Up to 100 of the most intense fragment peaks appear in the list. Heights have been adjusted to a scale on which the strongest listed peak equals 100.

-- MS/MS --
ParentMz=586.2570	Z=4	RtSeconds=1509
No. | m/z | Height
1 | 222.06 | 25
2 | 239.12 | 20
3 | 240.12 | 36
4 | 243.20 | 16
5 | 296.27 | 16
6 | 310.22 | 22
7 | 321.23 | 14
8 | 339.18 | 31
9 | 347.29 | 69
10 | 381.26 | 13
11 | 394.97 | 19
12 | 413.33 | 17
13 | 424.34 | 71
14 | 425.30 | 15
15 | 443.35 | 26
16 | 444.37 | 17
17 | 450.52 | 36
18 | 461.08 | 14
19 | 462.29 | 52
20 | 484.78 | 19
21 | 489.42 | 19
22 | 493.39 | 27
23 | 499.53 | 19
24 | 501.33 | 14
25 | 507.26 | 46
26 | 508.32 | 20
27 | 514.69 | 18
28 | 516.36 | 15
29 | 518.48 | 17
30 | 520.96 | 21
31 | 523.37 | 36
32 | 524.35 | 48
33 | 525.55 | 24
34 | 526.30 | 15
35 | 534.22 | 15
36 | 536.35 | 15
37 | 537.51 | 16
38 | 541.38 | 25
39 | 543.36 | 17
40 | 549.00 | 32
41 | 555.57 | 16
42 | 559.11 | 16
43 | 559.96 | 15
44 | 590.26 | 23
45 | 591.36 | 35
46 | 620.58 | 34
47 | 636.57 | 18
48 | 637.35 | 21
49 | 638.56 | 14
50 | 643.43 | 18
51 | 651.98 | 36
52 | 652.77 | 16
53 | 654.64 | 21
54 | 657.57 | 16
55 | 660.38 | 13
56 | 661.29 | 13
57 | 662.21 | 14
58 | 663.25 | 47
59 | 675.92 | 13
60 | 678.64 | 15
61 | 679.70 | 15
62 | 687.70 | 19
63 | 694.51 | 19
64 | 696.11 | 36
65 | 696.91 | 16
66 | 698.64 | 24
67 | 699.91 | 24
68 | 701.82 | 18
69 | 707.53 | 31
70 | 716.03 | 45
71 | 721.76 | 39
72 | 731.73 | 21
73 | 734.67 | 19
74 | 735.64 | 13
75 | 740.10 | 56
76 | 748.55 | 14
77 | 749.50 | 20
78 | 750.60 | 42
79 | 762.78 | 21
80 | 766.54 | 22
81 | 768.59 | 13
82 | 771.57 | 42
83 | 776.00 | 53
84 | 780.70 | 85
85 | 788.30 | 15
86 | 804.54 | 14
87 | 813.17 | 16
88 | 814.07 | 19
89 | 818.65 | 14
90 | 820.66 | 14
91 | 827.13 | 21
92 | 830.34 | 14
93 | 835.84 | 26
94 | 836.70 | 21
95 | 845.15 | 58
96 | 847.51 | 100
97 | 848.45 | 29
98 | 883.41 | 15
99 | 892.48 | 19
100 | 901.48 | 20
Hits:
#1 QKVGQLEEQC(cam)QEPC(cam)QDTVK plus a calcium ion in place of two protons (+37.947 Da), site not determined (0.90)
Peak annotations: [(347.29, "y3"), (413.33, "b4"), (462.29, "y4"), (520.96, "b9++"), (541.38, "b5"), (590.26, "y5"), (651.98, "y10++"), (716.03, "y11++"), (748.55, "b12++"), (750.60, "y6"), (780.70, "y12++"), (845.15, "y13++"), (847.51, "y7"), (848.45, "y7 isotope"), (901.48, "y14++")]

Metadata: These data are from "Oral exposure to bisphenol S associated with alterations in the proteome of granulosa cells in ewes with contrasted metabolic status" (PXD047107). The sample is from Ovis aries. The study examines how chronic oral bisphenol S exposure (0 or 50 µg/kg/day) affects the granulosa cell proteome of ewes on restricted or well-fed diets, in a 2x2 design with 4 pooled biological replicates per group. Sample details: strain: Ile-de-France; material: granulosa cells from preovulatory follicles; fraction: gel band 2. The digesting enzyme was trypsin. The peptides were measured on LTQ Orbitrap Velos. Fragment tolerance: 0.5 m/z.